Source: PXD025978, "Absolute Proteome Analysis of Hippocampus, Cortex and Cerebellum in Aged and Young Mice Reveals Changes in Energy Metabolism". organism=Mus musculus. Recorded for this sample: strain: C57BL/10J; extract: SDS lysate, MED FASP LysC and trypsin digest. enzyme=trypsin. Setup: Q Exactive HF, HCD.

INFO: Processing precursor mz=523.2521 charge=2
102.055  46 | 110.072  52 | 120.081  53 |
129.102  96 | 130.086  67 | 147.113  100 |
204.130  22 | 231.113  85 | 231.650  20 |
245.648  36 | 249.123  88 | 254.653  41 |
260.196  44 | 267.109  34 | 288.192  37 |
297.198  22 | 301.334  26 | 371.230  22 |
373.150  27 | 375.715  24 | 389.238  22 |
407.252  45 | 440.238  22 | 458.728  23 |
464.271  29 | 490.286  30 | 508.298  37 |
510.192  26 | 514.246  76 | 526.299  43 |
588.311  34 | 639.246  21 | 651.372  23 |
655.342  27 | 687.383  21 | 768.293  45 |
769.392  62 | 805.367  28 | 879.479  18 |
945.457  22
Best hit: EFNEHELK, 99%
Formula: C46H68N12O16; Calculated mass: 1044.4876 Da; Error: +1.9 ppm; Cleavages seen: 7 of 7; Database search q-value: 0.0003; Taxon: Mus musculus; Order not shown by the fragments: none
Annotation:
ion	m/z
a1	102.055
immonium H	110.072
immonium F	120.081
y1-H2O	129.102
y1-NH3	130.086
y1	147.113
a2	249.123
y2	260.196
internal-EH	267.109
y3-H2O	371.230
b3-H2O	373.150
y3	389.238
y7(2+)	458.728
internal-NEHE	510.192
p-H2O(2+)	514.246
y4	526.299
b5-H2O	639.246
y5	655.342
b6-H2O	768.293
y6	769.392